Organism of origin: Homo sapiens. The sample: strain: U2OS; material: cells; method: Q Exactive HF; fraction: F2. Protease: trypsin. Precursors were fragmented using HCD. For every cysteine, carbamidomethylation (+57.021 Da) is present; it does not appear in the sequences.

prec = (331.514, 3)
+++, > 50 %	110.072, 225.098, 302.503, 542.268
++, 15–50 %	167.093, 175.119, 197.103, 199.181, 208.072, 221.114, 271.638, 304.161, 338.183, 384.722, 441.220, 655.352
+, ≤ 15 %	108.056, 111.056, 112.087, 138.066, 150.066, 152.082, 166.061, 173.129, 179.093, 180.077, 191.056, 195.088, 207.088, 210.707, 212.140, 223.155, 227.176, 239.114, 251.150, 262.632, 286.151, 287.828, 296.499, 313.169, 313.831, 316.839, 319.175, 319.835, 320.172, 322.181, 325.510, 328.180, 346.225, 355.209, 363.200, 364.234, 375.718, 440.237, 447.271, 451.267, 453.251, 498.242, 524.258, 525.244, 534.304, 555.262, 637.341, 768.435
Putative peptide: SHLITHER [fair, 70%] / SHLITHQ[Deamidated]R [speculative, 10%] / SHLLTHQ[Deamidated]R [speculative, 10%]
Measured neutral mass: 991.520 Da
Fragment matches (best match):
m/z 110.072: H immonium
m/z 112.087: R-NH3 immonium
m/z 175.119: y1+
m/z 197.103: a2+
m/z 199.181: LI-CO internal
m/z 207.088: b2-H2O+
m/z 221.114: y3++
m/z 223.155: HL-CO internal
m/z 225.098: b2+
m/z 227.176: LI internal
m/z 239.114: TH internal
m/z 251.150: HL internal
m/z 262.632: y4-H2O++
m/z 271.638: y4++
m/z 286.151: y2-H2O+
m/z 302.503: y7+++
m/z 304.161: y2+
m/z 319.175: y5-H2O++
m/z 320.172: b3-H2O+
m/z 325.510: p-H2O+++
m/z 328.180: y5++
m/z 338.183: b3+
m/z 364.234: HLI internal
m/z 375.718: y6-H2O++
m/z 384.722: y6++
m/z 441.220: y3+
m/z 451.267: b4+
m/z 453.251: y7++
m/z 524.258: y4-H2O+
m/z 525.244: y4-NH3+
m/z 534.304: b5-H2O+
m/z 542.268: y4+
m/z 637.341: y5-H2O+
m/z 655.352: y5+
m/z 768.435: y6+